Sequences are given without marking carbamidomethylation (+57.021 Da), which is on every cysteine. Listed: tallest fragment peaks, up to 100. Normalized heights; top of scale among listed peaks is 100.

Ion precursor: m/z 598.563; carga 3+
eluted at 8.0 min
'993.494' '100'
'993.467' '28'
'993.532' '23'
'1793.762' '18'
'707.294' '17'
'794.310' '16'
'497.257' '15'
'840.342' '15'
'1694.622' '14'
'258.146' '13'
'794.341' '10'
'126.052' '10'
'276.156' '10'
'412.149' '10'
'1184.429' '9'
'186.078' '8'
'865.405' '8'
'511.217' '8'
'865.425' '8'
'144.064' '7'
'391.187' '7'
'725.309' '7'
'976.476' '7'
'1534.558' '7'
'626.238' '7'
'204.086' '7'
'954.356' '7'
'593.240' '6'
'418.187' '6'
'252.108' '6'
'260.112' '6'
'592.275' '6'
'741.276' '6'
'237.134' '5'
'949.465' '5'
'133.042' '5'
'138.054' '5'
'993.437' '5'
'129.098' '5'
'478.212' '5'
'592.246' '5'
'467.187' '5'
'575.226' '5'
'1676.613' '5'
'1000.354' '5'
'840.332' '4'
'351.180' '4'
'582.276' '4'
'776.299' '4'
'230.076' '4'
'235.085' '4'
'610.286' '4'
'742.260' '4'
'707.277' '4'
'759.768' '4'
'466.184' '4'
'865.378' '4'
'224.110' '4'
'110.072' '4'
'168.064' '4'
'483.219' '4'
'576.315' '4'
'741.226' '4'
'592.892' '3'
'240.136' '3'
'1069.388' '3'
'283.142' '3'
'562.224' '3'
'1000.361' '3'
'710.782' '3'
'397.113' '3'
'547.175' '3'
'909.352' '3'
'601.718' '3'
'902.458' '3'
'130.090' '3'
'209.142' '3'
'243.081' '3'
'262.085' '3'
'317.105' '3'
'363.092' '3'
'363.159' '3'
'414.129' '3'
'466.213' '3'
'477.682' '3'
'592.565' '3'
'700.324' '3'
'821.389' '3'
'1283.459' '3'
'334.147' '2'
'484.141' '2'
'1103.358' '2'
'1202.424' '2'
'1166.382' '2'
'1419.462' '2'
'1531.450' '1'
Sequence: VCNHVDDCSDNSDEK - almost certain
Elemental formula: C67H104N22O32S2 | Calculated monoisotopic mass: 1792.6628 Da | Share of listed intensity explained: 35% | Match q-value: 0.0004 | Precursor neutral mass: 1792.667 Da | Order not shown by the fragments: N3-H4, E14-K15
Fragment assignments: y2 = 276.156, y3 = 391.187, y4 = 478.212, y5 = 592.246, y6 = 707.277, y7 = 794.310, y8 = 954.356, y8++ = 477.682, y9 = 1069.388, y11 = 1283.459, y13 = 1534.558, y14 = 1694.622, b4 = 511.217, b5 = 610.286, b6 = 725.309, b6++ = 363.159, b7 = 840.332, b8 = 1000.361, b10 = 1202.424, b10++ = 601.718, b13++ = 759.768, y2-H2O = 258.146, y5-NH3 = 575.226, y7-H2O = 776.299, y10-H2O = 1166.382, y14-H2O = 1676.613, b5-H2O = 592.275, b5-NH3 = 593.240, b6-H2O = 707.294, b7-NH3++ = 412.149, b10-H2O = 1184.429, a4 = 483.219, precursor-H2O+++ = 592.565, precursor-NH3+++ = 592.892, int NHV = 351.180, int HVDD = 467.187, imm H = 110.072, imm C(cam) = 133.042

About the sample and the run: The sample was sourced from Rattus rattus. Conditions of this sample: extract: purified megalin with co-purified proteins. Digestion: trypsin. The experiment used TripleTOF 5600 as its mass spectrometer.